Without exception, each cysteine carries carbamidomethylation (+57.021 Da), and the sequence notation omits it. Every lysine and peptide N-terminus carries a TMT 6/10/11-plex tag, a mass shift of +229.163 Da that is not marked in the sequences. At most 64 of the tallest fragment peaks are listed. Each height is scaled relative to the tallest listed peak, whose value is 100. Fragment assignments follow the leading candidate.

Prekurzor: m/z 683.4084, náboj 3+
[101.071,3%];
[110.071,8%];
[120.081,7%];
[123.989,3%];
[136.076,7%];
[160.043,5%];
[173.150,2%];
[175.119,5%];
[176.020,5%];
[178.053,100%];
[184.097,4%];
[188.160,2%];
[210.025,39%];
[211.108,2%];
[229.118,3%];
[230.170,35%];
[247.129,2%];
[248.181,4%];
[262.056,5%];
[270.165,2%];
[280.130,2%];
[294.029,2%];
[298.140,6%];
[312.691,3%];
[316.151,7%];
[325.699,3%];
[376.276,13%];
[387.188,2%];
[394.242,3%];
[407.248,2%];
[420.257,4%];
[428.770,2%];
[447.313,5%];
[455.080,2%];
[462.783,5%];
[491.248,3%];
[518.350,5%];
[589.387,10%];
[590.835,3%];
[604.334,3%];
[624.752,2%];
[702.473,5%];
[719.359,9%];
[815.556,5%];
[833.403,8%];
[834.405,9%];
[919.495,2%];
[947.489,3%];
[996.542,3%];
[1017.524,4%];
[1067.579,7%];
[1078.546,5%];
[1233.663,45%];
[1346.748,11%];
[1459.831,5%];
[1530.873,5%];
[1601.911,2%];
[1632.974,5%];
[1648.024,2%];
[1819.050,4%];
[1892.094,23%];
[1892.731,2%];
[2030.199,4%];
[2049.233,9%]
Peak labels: y1 = 376.276; y2 = 447.313; y3 = 518.350; y4 = 589.387; y5 = 702.473; y6 = 815.556; y12 = 1632.974; b7 = 1233.663; b8 = 1346.748; b9 = 1459.831; b10 = 1530.873; b11 = 1601.911; whole tag = 230.170
Sequence: WSSKGNDIIAAAK
Certainty: high, 99%
Intensity explained: 30%
Bond coverage: 7 of 12
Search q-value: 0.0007
Protein: Vinculin (VCL, P18206)
Protein's organism: Homo sapiens
Neutral mass: 2047.203 Da
Order not shown by the fragments: S2-D7

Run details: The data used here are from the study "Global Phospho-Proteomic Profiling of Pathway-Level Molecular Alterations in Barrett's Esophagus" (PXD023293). In terms of species, the sample is from Homo sapiens. Cleaved with trypsin. The data come from Q Exactive HF-X. Processing: isotope clusters collapsed and converted to charge 1; other peaks left as measured.